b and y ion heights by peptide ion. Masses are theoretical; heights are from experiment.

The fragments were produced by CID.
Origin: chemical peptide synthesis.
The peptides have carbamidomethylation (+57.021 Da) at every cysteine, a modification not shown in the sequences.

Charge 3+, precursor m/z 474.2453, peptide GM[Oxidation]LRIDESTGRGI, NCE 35
> 252.15 : 273 (y(5)^2)
> 295.67 : 273 (y(6)^2)
> 351.68 : 364 (b(6)^2)
> 360.19 : 182 (y(7)^2)
> 402.25 : 1000 (y(4))
> 416.21 : 818 (b(7)^2)
> 417.70 : 273 (y(8)^2)
> 459.72 : 545 (b(8)^2)
> 503.29 : 636 (y(5))
> 510.24 : 273 (b(9)^2)
> 552.29 : 273 (y(10)^2)
> 587.33 : 91 (b(5))
> 590.33 : 545 (y(6))
> 608.84 : 1000 (y(11)^2)
> 645.32 : 273 (b(12)^2)
> 702.36 : 182 (b(6))
> 719.37 : 182 (y(7))
> 831.40 : 182 (b(7))

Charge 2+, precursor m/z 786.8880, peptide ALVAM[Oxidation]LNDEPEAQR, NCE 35
> 284.20 : 30 (b(3))
> 303.18 : 60 (y(2))
> 355.23 : 20 (b(4))
> 374.21 : 80 (y(3))
> 502.27 : 70 (b(5))
> 503.26 : 40 (y(4))
> 600.31 : 1000 (y(5))
> 609.77 : 40 (y(10)^2)
> 615.35 : 180 (b(6))
> 645.29 : 230 (y(11)^2)
> 694.83 : 150 (y(12)^2)
> 729.35 : 290 (y(6))
> 751.37 : 60 (y(13)^2)
> 844.38 : 340 (y(7))
> 958.42 : 400 (y(8))
> 973.47 : 490 (b(9))
> 1070.52 : 20 (b(10))
> 1071.51 : 260 (y(9))
> 1199.56 : 50 (b(11))
> 1218.54 : 130 (y(10))
> 1270.60 : 80 (b(12))
> 1289.58 : 100 (y(11))
> 1398.66 : 90 (b(13))

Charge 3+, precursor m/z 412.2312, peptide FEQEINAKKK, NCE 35
> 147.11 : 20 (y(1))
> 275.21 : 10 (y(2))
> 277.12 : 330 (b(2))
> 294.70 : 20 (y(5)^2)
> 351.24 : 60 (y(6)^2)
> 403.30 : 90 (y(3))
> 474.34 : 10 (y(4))
> 479.79 : 1000 (y(8)^2)
> 534.22 : 40 (b(4))
> 544.31 : 290 (y(9)^2)
> 588.38 : 30 (y(5))

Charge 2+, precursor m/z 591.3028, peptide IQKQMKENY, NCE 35
> 182.08 : 30 (y(1))
> 242.15 : 420 (b(2))
> 296.12 : 80 (y(2))
> 370.24 : 90 (b(3))
> 406.68 : 60 (y(6)^2)
> 425.17 : 30 (y(3))
> 443.74 : 60 (b(7)^2)
> 470.73 : 410 (y(7)^2)
> 498.30 : 190 (b(4))
> 500.77 : 420 (b(8)^2)
> 534.76 : 280 (y(8)^2)
> 553.26 : 260 (y(4))
> 629.34 : 150 (b(5))
> 684.30 : 250 (y(5))
> 757.44 : 140 (b(6))
> 812.36 : 370 (y(6))
> 886.48 : 130 (b(7))
> 940.46 : 1000 (y(7))
> 1000.52 : 30 (b(8))
> 1068.51 : 10 (y(8))

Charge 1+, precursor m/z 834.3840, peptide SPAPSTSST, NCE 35
> 395.18 : 20 (y(4))
> 440.21 : 40 (b(5))
> 541.26 : 60 (b(6))
> 579.26 : 1000 (y(6))
> 628.29 : 60 (b(7))
> 650.30 : 230 (y(7))
> 715.33 : 80 (b(8))
> 747.35 : 30 (y(8))

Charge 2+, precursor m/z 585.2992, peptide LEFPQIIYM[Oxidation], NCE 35
> 166.05 : 50 (y(1))
> 243.13 : 110 (b(2))
> 329.12 : 580 (y(2))
> 390.20 : 100 (b(3))
> 442.20 : 860 (y(3))
> 487.26 : 50 (b(4))
> 555.28 : 210 (y(4))
> 615.31 : 120 (b(5))
> 683.34 : 30 (y(5))
> 728.40 : 1000 (b(6))
> 780.40 : 220 (y(6))
> 841.48 : 810 (b(7))
> 927.46 : 50 (y(7))
> 1004.55 : 170 (b(8))

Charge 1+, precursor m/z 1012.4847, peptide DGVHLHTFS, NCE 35
> 409.18 : 90 (b(4))
> 491.22 : 170 (y(4))
> 522.27 : 360 (b(5))
> 604.31 : 110 (y(5))
> 659.33 : 490 (b(6))
> 741.37 : 240 (y(6))
> 760.37 : 490 (b(7))
> 840.44 : 30 (y(7))
> 897.46 : 750 (y(8))
> 907.44 : 1000 (b(8))

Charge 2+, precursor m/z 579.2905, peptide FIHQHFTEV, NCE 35
> 247.13 : 30 (y(2))
> 261.16 : 30 (b(2))
> 348.18 : 40 (y(3))
> 380.68 : 20 (y(6)^2)
> 398.22 : 80 (b(3))
> 405.71 : 30 (b(6)^2)
> 449.21 : 240 (y(7)^2)
> 456.23 : 120 (b(7)^2)
> 495.24 : 40 (y(4))
> 505.76 : 20 (y(8)^2)
> 520.75 : 1000 (b(8)^2)
> 526.28 : 40 (b(4))
> 632.30 : 30 (y(5))
> 663.34 : 90 (b(5))
> 760.36 : 40 (y(6))
> 810.40 : 150 (b(6))
> 897.42 : 150 (y(7))
> 911.45 : 130 (b(7))
> 1040.49 : 30 (b(8))

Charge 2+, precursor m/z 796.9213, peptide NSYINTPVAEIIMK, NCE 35
> 278.15 : 38 (y(2))
> 365.15 : 539 (b(3))
> 391.24 : 115 (y(3))
> 478.23 : 269 (b(4))
> 504.32 : 96 (y(4))
> 558.31 : 38 (y(10)^2)
> 592.27 : 115 (b(5))
> 614.85 : 77 (y(11)^2)
> 633.36 : 58 (y(5))
> 693.32 : 308 (b(6))
> 696.38 : 231 (y(12)^2)
> 704.40 : 212 (y(6))
> 739.90 : 231 (y(13)^2)
> 889.44 : 19 (b(8))
> 900.52 : 904 (y(8))
> 960.48 : 38 (b(9))
> 1001.57 : 365 (y(9))
> 1089.52 : 77 (b(10))
> 1115.61 : 1000 (y(10))
> 1202.61 : 212 (b(11))
> 1228.70 : 461 (y(11))
> 1315.69 : 77 (b(12))
> 1391.76 : 58 (y(12))
> 1446.73 : 154 (b(13))